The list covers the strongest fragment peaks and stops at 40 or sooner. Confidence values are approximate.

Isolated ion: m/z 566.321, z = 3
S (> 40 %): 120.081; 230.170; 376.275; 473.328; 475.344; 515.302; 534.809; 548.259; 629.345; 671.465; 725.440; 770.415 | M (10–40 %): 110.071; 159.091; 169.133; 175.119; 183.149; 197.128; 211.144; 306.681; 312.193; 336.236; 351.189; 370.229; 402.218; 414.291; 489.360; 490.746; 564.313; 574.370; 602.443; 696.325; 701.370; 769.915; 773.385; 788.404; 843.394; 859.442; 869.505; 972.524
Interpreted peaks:
m/z 175.119: y1+
m/z 564.313: y4+
m/z 701.370: y5+
m/z 351.189: y5++
m/z 788.404: y6+
m/z 859.442: y7+
m/z 972.524: y8+
m/z 402.218: b2+
m/z 515.302: b3+
m/z 725.440: b5+
m/z 110.071: H immonium
m/z 120.081: F immonium
m/z 230.170: tag ion
Top hit: [+229.1629]-GDIPLLASHFLER
Confidence: 90%
Calculated monoisotopic mass: 1695.9511 Da
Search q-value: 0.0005
Observed mass: 1695.941 Da
Order not shown by the fragments: G1-D2, P4-L5, F10-E12

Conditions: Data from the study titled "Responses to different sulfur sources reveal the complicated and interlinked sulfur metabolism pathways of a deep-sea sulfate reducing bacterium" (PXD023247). Sample from Oceanidesulfovibrio marinus. Sample conditions: run type: fraction series; strain: CS1; material: cells. The digesting enzyme was trypsin. For these measurements the instrument was Q Exactive Plus and fragmentation was done by HCD.